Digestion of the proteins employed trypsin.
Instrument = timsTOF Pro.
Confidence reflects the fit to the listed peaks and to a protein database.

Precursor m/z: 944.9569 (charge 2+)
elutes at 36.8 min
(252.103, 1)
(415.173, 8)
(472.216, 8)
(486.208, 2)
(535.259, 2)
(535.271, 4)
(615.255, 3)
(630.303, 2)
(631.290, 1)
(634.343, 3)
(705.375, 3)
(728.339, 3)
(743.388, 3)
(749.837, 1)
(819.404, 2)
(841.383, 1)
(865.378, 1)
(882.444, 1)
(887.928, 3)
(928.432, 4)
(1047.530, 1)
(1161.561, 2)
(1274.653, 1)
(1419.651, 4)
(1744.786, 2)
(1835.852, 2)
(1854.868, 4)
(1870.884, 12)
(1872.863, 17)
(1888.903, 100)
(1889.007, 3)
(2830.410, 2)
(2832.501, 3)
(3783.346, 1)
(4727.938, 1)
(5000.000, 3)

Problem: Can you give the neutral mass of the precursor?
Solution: Result 1887.899 Da; calc: (m/z − 1.00728) × 2.

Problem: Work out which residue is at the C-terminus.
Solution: Residue: lysine (K).

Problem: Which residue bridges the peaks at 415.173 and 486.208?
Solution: The step is 71.035; alanine (A) has residue mass 71.037 and matches it.

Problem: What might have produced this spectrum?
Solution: NHYAEINNLDAVGTTEK
Chance of being right: 0.99

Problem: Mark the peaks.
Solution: 535.271 [y5], 634.343 [y6], 705.375 [y7], 1047.530 [y10], 1161.561 [y11], 1274.653 [y12], 819.404 [y15 2+], 887.928 [y16 2+], 415.173 [b3], 486.208 [b4], 615.255 [b5], 728.339 [b6], 535.259 [b9 2+], 1888.903 [precursor]

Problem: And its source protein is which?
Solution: SH3 domain-containing protein (XAT740_LOCUS2798, A0A813SA27, Adineta ricciae), residues 902 to 918; number of other genes with the same peptide: 6.

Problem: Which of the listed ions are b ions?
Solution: b3, b4, b5, b6 and b9.

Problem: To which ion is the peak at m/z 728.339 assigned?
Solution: That peak, m/z 728.339, is b6: the first 6 residues (NHYAEI), charge 1+.

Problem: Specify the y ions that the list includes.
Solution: y5, y6, y7, y10, y11, y12, y15 and y16.